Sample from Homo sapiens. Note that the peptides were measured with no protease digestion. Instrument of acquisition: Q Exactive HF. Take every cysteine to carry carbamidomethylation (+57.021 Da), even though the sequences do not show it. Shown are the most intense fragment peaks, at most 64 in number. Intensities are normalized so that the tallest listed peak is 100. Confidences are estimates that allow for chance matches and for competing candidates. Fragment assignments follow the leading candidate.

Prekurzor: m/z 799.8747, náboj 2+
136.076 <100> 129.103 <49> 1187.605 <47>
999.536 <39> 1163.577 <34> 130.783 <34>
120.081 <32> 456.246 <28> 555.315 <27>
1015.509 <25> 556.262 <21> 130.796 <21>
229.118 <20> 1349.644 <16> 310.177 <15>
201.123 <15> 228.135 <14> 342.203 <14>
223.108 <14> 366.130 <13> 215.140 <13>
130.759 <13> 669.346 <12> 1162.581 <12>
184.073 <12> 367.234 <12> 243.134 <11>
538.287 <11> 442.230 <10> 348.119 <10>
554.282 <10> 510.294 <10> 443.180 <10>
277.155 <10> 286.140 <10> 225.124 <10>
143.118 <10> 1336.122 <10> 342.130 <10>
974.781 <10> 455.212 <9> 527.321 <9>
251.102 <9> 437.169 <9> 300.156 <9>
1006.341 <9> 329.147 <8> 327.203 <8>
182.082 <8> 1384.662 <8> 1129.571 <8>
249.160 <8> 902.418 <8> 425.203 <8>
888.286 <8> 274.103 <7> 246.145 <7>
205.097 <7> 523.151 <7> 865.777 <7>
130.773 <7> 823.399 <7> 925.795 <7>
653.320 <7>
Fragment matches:
182.082: y1
310.177: y2
902.418: y7
1015.509: y8
1162.581: y9
251.102: b2
366.130: b3
437.169: b4
348.119: b3-H2O
223.108: a2
274.103: int(SDA)
120.081: immonium F
136.076: immonium Y
Leading candidate: YSDAFLNDSYLKY
Estimated probability: 99%
PTMs: none; Calculated mass: 1597.7300 Da; Error: +3.0 ppm; Stretches of unproven order: Y1-S2, N7-L11